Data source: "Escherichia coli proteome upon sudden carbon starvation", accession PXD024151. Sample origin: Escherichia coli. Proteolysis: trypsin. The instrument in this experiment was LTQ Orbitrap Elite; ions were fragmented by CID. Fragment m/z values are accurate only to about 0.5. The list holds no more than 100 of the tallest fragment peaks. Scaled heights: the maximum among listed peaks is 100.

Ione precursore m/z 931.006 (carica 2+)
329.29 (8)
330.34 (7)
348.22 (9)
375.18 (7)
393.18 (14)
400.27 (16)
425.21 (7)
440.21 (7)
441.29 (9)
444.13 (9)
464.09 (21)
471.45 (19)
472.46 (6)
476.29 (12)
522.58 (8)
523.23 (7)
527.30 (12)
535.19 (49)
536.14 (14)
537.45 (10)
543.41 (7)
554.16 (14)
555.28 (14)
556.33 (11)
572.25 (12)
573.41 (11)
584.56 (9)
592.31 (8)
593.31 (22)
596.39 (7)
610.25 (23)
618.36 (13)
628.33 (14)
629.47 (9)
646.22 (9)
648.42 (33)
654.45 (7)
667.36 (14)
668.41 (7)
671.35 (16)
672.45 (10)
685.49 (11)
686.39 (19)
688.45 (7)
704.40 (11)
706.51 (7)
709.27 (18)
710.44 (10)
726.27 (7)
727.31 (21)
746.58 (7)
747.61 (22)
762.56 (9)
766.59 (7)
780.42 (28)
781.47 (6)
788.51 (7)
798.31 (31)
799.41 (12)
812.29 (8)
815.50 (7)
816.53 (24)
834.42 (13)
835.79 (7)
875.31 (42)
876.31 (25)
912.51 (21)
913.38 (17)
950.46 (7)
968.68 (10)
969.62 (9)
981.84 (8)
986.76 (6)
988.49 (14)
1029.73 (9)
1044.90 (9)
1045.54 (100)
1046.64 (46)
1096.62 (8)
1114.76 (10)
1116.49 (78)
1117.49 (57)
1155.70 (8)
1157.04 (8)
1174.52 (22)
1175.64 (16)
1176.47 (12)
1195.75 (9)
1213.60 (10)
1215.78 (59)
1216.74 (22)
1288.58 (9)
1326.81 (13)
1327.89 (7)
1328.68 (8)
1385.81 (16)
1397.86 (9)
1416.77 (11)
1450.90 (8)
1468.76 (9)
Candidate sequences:
* TTTGDGIVAGLQVLAAM[+15.9949]AR	secure, 99%
Mods: oxidation on M17; Formula: C78H137N23O27S; Theoretical neutral mass: 1859.9775 Da; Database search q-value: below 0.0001; Order not shown by the fragments: T1-D5, M17-R19
Fragment assignments: 1045.54 y10 | 1116.49 y11 | 1215.78 y12 | 1117.49 y11 M+1 | 535.19 y5 | 1046.64 y10 M+1 | 875.31 y8 | 648.42 y6 | 798.31 b9-H2O | 876.31 y8 M+1 | 816.53 b9 | 1216.74 y12 M+1 | 747.61 y7 | 727.31 b8-H2O | 464.09 y4 | 1385.81 y14 | 393.18 y3 | 536.14 y5 M+1 | 988.49 y9 | 628.33 b7-H2O | 1326.81 b14 | 618.36 a7 | 476.29 b5 | 799.41 b9-H2O M+1 | 1213.60 b13 | 1397.86 b15 | 1468.76 b16 | 646.22 b7 | 1096.62 b12-H2O | 1450.90 b16-H2O | 1328.68 y13 | 1327.89 b14 M+1 | 375.18 y3-H2O | 788.51 a9 | 523.23 y10(2+)